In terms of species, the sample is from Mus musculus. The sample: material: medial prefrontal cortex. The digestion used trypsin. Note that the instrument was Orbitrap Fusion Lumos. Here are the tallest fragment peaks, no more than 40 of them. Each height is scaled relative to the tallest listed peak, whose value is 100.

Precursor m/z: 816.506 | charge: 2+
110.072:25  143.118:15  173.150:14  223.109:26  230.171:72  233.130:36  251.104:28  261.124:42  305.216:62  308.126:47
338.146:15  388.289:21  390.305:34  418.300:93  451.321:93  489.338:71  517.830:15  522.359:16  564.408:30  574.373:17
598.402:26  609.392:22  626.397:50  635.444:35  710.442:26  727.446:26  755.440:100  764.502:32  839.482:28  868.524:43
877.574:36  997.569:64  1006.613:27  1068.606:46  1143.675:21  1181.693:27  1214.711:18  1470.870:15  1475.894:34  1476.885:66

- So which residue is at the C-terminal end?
  K, lysine.

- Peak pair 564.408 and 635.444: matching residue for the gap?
  Measured gap 71.036 versus residue mass 71.037: a match to alanine (A).

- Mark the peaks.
  - y1 +K(+304.21), 451.321
- y2 +L, 564.408
- y3 +A, 635.444
- y5 +IE, 877.574
- y6 +E, 1006.613
- y7 +H, 1143.675
- y8 +A, 1214.711
- b1 +(+304.21)-L, 418.300
- b2 +A, 489.338
- b3 +H, 626.397
- b4 +E, 755.440
- b5 +I, 868.524
- b6 +E, 997.569
- b7 +A, 1068.606
- b8 +L, 1181.693
- a1, 390.305
- a3, 598.402
- a4, 727.446
- int AHE, 338.146
- imm. H, 110.072
- cleaved tag, 305.216

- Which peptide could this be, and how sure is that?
  (+304.21)-LAHEIEALK(+304.21) (high)

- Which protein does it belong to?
  Nardilysin (Nrdc, Q8BHG1), residues 1064 to 1072.